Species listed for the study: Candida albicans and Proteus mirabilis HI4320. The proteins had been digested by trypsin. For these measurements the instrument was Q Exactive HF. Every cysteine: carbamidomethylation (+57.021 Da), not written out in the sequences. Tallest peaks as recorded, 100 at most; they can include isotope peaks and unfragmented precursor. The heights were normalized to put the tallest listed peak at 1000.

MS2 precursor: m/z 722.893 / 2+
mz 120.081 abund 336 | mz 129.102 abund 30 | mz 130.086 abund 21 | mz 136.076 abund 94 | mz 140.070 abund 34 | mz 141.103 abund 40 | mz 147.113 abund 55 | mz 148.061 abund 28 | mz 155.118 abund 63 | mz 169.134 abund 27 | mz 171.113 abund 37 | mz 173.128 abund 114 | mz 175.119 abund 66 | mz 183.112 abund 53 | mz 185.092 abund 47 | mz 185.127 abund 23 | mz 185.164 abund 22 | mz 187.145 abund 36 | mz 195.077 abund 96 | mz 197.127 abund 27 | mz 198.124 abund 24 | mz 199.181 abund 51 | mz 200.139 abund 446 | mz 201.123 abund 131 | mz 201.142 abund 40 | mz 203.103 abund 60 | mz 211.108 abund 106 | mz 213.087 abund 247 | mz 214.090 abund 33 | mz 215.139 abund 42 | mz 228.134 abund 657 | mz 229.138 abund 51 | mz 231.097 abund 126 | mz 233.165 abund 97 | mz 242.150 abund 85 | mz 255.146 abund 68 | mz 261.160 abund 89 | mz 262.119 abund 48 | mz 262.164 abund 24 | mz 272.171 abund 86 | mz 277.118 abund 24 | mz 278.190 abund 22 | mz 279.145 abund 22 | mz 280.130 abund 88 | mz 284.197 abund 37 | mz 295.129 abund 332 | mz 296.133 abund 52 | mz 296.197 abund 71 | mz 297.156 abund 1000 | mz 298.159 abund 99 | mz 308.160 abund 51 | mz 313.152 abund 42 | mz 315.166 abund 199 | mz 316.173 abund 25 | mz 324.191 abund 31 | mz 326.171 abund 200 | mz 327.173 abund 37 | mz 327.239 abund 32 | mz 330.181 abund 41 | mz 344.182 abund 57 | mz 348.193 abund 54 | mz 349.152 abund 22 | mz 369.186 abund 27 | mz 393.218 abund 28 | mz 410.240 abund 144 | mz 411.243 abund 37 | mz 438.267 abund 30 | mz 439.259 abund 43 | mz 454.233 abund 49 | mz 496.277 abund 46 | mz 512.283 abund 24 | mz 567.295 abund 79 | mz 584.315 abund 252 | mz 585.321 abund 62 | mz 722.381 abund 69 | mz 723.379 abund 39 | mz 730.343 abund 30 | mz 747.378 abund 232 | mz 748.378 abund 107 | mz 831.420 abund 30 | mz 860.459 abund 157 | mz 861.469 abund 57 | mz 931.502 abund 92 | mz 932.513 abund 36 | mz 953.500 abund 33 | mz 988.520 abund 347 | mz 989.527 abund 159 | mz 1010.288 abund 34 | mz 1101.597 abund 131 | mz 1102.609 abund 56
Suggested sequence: ETILGAIYPTNPR (near certain)
Modifications: none
Intensity explained: 35%
Backbone bonds with an ion: 9 of 12
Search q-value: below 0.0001
From protein: Anhydro-N-acetylmuramic acid kinase (anmK, B4EWL8)
Position in protein: 358-370
Taxon: Proteus mirabilis
Stretches of unproven order: E1-T2, P9-N11
Annotated peaks:
ion	m/z
immonium Y	136.076
y1+	175.119
a2+	203.103
b2-H2O+	213.087
b2-H2O+ iso1	214.090
b2+	231.097
internal LGA	242.150
y2-NH3+	255.146
y2+	272.171
internal ILG	284.197
internal PTN	313.152
b3-H2O+	326.171
b3-H2O+ iso1	327.173
b3+	344.182
internal AIY	348.193
y3-NH3+	369.186
b4-H2O+	439.259
b5-H2O+	496.277
y5+	584.315
y5+ iso1	585.321
y6+	747.378
y6+ iso1	748.378
y7+	860.459
y7+ iso1	861.469
y8+	931.502
y8+ iso1	932.513
y9+	988.520
y9+ iso1	989.527
y10+	1101.597
y10+ iso1	1102.609